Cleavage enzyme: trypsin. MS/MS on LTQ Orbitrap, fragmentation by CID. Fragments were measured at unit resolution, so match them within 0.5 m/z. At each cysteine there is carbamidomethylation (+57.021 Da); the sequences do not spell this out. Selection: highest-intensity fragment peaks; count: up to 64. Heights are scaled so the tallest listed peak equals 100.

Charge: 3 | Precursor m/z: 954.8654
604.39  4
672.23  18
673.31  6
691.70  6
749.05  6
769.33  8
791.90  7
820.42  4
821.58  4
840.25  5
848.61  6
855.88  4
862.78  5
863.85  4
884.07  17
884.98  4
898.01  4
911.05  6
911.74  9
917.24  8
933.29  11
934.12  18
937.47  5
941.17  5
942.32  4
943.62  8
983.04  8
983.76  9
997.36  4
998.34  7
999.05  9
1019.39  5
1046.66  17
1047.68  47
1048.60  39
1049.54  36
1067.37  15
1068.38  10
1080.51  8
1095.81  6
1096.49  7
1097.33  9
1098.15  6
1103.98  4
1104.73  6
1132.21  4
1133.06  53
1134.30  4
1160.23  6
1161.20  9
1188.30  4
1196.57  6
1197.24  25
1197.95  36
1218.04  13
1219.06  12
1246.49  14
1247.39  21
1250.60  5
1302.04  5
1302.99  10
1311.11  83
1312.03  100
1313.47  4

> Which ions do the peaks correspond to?
791.90 → y14++
848.61 → y15++ +I
884.07 → y16++ +A
933.29 → y17++ +V
983.04 → y18++ +V
1047.68 → y19++ +E
1133.06 → y21++ +GI
1197.24 → y22++ +E
1246.49 → y23++ +V
1311.11 → y24++ +E
769.33 → b7
1096.49 → b10 +EVV

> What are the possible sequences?
- IQEVEGIEVVAINDLTDAKMLAHLLK - confident, 99%

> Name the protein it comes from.
Glyceraldehyde-3-phosphate dehydrogenase (C8U37_105161, A0A2T5IN64), residues 21 to 46.

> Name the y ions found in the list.
y14, y15, y16, y17, y18, y19, y21, y22, y23 and y24.

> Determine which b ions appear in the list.
b7 and b10.